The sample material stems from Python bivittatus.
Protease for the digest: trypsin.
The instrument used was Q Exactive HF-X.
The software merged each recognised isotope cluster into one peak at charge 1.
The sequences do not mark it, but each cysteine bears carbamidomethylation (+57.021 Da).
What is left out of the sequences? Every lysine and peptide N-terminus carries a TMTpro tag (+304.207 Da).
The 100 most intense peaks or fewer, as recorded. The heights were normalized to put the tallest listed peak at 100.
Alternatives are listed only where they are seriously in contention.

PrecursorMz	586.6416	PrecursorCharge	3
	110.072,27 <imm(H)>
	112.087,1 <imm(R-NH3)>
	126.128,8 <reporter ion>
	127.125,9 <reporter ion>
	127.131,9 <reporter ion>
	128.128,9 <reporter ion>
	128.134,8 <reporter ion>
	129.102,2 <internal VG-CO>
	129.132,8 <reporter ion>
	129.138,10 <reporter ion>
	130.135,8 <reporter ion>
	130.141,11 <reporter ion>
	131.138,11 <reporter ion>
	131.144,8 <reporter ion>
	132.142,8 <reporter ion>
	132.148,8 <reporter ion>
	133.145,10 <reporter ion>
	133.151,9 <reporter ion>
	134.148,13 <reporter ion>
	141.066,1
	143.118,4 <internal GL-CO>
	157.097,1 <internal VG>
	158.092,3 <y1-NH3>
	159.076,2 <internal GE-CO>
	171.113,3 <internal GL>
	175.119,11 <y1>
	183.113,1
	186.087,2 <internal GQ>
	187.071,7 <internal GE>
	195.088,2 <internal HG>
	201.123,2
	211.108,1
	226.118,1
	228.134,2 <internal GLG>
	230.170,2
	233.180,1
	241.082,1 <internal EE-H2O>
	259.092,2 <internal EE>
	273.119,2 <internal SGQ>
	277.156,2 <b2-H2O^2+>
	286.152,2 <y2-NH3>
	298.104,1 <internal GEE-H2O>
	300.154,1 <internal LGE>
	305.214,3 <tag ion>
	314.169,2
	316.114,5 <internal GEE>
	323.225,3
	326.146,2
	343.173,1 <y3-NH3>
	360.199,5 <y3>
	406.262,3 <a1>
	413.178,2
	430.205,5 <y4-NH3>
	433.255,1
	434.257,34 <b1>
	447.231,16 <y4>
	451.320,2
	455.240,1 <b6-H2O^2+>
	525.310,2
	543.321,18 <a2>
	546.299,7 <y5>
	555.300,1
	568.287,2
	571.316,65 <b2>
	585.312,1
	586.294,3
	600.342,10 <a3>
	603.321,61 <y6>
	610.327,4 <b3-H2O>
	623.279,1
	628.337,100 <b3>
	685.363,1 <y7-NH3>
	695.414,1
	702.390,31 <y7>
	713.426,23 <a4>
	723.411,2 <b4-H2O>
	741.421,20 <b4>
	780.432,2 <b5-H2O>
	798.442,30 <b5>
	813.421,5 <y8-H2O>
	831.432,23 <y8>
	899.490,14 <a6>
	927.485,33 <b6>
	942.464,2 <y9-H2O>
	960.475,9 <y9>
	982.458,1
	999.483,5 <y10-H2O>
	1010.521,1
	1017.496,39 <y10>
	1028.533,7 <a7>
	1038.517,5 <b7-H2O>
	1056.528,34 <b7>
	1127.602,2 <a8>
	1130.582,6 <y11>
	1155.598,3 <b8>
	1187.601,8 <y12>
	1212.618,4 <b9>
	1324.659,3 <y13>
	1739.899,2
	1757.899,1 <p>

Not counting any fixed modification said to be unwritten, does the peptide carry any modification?
Modifications to report: none.

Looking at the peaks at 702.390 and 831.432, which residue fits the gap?
A gap of 129.042 fits glutamate (E), residue mass 129.043.

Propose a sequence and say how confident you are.
EHGLGEEVGVSGQR
Probability: 99%

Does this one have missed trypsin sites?
The peptide contains none.